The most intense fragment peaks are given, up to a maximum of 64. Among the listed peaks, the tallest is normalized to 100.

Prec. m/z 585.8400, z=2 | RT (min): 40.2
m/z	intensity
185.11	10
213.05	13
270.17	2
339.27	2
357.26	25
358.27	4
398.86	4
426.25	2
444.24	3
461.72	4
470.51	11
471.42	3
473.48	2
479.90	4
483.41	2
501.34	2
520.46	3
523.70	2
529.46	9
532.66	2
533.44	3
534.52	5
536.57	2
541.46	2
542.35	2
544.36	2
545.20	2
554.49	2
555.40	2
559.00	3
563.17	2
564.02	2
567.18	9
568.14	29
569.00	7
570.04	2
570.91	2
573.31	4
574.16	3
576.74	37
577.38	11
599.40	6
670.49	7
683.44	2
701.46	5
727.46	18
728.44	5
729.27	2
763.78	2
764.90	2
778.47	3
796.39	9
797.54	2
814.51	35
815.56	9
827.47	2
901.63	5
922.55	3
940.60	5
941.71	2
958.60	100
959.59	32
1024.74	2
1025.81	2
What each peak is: 185.11 is a2, 213.05 is b2, 270.17 is b3, 357.26 is y3 or b4, 426.25 is b5-H2O, 444.24 is b5, 470.51 is y4, 471.42 is y4 iso1, 479.90 is y10++, 483.41 is b6-H2O, 501.34 is b6, 529.46 is y11++, 544.36 is a7, 554.49 is b7-H2O, 576.74 is prec-H2O++, 599.40 is y5, 670.49 is y6, 683.44 is b8-H2O, 701.46 is b8, 727.46 is y7, 728.44 is y7 iso1, 796.39 is b9-H2O, 814.51 is y8, 815.56 is y8 iso1, 901.63 is y9, 940.60 is y10-H2O, 941.71 is y10-H2O iso1, 958.60 is y10, 959.59 is y10 iso1, 1024.74 is b11, 1025.81 is b11 iso1
Proposed peptide: LVGSSGAEIPLK (almost certain, 99%)
Mods: none; Elemental formula: C52H91N13O17; Mass error: -0.1 ppm; Explained intensity: 74%; Cleavages seen: 9 of 11; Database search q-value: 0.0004; Observed mass: 1169.665 Da

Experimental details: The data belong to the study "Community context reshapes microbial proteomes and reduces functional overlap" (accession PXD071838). For digestion, trypsin was used. The data were collected using CID fragmentation. Expect fragment mass errors of up to 0.5 m/z.